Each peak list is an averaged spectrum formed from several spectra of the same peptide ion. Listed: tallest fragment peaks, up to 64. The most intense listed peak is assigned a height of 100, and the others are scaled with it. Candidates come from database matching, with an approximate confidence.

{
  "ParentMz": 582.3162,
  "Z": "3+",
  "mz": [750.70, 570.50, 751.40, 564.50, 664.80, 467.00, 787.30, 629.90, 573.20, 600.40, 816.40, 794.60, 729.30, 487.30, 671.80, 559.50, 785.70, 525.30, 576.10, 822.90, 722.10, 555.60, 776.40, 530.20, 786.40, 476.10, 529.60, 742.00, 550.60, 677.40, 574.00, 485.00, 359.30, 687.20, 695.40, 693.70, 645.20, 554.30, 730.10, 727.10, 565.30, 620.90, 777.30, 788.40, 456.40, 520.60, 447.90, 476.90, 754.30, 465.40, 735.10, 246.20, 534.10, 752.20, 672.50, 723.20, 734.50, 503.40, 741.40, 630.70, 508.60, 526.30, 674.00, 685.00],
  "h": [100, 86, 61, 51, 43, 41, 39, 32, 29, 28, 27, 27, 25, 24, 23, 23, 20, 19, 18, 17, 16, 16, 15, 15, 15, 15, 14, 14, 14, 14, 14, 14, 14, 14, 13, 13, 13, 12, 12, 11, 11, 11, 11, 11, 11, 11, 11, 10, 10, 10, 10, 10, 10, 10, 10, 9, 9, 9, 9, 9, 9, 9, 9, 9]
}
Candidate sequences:
- QLRPGETFSELQLAR	99%
Modifications: none | Formula: C76H125N23O24 | Calculated monoisotopic mass: 1743.9268 Da | Matched intensity: 26% | Protein match: Probable HTH-type transcriptional regulator LgoR (lgoR, P39399) | Location: 103-117
Ion assignments:
246.20 y2
359.30 y3
465.40 b8 2+
487.30 y4
564.50 b10-H2O 2+
600.40 y5
629.90 b11 2+
729.30 y6
750.70 b13 2+
816.40 y7

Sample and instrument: The specimen is from Escherichia coli. Ions fragmented via CID. Fragments were measured at unit resolution, so match them within 0.5 m/z.